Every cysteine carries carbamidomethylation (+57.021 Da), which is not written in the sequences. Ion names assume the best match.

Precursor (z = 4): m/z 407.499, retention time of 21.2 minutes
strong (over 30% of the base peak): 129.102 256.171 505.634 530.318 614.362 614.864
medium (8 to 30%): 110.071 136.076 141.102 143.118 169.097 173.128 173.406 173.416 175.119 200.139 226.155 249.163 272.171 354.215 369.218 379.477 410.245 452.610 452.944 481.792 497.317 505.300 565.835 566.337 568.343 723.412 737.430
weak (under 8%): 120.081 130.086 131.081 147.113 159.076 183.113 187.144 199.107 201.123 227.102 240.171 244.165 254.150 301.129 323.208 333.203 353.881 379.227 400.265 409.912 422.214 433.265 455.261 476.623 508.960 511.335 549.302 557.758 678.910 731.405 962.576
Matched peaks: immonium F (120.081), immonium Y (136.076), y1 (175.119), y4^2 (249.163), y3 (400.265), y4 (497.317), b8 (962.576)
Likeliest peptide: YVLILNVFPAPPKR
Estimated confidence: very likely
Calculated monoisotopic mass: 1625.9657 Da
Share of listed intensity explained: 7%
Precursor neutral mass: 1625.967 Da

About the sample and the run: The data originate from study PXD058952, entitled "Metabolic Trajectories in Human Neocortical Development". The sample originates from Homo sapiens. The enzyme used for digestion was trypsin. Acquisition details: instrument Orbitrap Fusion, fragmentation HCD.